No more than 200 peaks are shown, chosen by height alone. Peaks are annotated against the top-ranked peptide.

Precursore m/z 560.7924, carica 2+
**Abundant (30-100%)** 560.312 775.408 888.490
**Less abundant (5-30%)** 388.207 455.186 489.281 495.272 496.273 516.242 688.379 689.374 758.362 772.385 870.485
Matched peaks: y4 = 489.281, y7 +GAA = 688.379, y8 +S = 775.408, y8^2 = 388.207, y9 +L = 888.490, y10^2 +T = 495.272, y9-H2O = 870.485
Likeliest peptide: MTLSGAAADKR - 0.99
Chemical formula: C45H81N15O16S | Theoretical neutral mass: 1119.5706 Da | Precursor mass error: -0.4 ppm | Bond coverage: 5 of 10 | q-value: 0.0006

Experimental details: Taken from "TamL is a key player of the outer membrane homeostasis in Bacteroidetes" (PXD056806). Sample from Flavobacterium johnsoniae. For digestion, trypsin was used. Instrument of acquisition: timsTOF Pro.